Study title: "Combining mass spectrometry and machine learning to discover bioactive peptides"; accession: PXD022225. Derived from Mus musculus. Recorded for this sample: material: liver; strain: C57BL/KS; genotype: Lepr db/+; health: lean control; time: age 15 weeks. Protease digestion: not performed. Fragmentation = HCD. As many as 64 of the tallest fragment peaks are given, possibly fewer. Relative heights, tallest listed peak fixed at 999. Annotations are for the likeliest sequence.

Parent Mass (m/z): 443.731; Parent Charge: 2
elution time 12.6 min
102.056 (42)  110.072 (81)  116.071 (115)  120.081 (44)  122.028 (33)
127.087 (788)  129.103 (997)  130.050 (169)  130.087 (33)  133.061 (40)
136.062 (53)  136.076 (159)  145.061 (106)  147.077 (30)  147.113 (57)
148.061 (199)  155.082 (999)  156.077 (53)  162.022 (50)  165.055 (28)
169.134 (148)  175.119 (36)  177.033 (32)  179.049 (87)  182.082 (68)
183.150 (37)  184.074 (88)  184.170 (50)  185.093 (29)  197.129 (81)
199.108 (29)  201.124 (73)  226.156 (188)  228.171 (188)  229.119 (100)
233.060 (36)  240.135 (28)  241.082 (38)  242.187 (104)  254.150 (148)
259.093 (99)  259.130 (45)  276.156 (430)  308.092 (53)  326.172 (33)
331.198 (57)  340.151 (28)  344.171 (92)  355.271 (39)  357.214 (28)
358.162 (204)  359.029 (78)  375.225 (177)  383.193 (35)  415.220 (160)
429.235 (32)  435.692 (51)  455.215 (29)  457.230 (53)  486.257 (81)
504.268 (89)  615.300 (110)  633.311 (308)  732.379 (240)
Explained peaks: 148.061 = y1; 276.156 = y2; 375.225 = y3; 504.268 = y4; 633.311 = y5; 732.379 = y6; 415.220 = y7++; 155.082 = b2; 254.150 = b3; 383.193 = b4; 130.050 = y1-H2O; 259.130 = y2-NH3; 357.214 = y3-H2O; 486.257 = y4-H2O; 615.300 = y5-H2O; 127.087 = a2; 226.156 = a3; 169.134 = internal PV-CO; 197.129 = internal PV; 201.124 = internal VE-CO; 228.171 = internal VK; 229.119 = internal VE; 241.082 = internal EE-H2O; 259.093 = internal EE; 326.172 = internal PVE; 340.151 = internal VEE-H2O; 358.162 = internal VEE; 455.215 = internal PVEE; 457.230 = internal VEEV; 102.056 = imm. E
Possible peptides:
* GPVEEVKE: 99%
Molecular formula: C38H63N9O15
Monoisotopic mass: 885.4444 Da
Explained intensity: 65%
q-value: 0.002
Observed mass: 885.447 Da
Residues the ladder does not order: none